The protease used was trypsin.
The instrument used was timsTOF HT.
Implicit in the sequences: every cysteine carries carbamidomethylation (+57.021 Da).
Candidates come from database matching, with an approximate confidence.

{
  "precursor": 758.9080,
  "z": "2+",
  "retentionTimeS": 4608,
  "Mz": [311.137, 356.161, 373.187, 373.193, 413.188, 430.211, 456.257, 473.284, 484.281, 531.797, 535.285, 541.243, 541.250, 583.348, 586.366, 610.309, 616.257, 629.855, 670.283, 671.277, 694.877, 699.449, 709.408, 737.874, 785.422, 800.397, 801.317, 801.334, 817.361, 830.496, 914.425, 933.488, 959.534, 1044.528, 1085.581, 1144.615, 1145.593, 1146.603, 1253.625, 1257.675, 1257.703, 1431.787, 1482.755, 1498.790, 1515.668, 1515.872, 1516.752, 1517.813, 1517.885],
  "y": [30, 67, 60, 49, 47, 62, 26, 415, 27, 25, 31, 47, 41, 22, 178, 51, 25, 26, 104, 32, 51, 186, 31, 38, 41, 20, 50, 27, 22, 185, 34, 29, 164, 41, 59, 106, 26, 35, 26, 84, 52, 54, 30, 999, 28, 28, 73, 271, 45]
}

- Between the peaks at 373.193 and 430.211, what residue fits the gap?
  Measured gap 57.018 versus residue mass 57.021: a match to glycine (G).

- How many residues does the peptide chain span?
  13 residues in total.

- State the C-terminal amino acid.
  Arginine [R].

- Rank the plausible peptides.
  QMLGQEMLIGQLR - 0.99

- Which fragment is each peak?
  473.284 is y4 | 586.366 is y5 | 699.449 is y6 | 830.496 is y7 | 959.534 is y8 | 1144.615 is y10 | 1257.703 is y11 | 694.877 is y12++ | 373.193 is b3 | 430.211 is b4 | 1044.528 is b9 | 456.257 is y4-NH3 | 535.285 is y9-H2O++ | 356.161 is b3-NH3 | 413.188 is b4-NH3 | 541.243 is b5-NH3 | 670.283 is b6-NH3 | 801.334 is b7-NH3 | 914.425 is b8-NH3

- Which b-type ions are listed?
  b3, b4 and b9.

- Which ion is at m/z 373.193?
  The ion b3 accounts for m/z 373.193: the first 3 residues (QML), charge 1+.

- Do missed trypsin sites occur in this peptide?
  No site was missed.

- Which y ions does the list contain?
  y4, y5, y6, y7, y8, y10, y11 and y12.